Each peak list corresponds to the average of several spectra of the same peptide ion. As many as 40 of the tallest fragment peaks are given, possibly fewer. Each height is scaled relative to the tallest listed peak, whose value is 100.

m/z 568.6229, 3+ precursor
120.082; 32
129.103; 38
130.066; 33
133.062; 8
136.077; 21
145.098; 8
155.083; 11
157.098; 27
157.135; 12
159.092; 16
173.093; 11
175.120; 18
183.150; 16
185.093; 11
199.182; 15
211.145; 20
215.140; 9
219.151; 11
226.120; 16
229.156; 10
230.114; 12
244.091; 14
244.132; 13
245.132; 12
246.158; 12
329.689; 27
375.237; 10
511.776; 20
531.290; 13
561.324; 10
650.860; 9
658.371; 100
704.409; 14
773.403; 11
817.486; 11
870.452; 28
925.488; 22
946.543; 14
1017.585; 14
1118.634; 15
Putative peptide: ATAYIGWAPDPWSLR
Conf.: confident
PTMs: none
Chemical formula: C81H114N20O21
Explained intensity: 40%
Interpreted peaks:
175.12: y1
375.24: y3
658.37: y5
329.69: y5 2+
773.40: y6
870.45: y7
173.09: b2
244.13: b3
155.08: b2-H2O
226.12: b3-H2O
145.10: a2
136.08: Imm-Y
159.09: Imm-W

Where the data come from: Sample species: Escherichia coli. Which fragmentation method? HCD.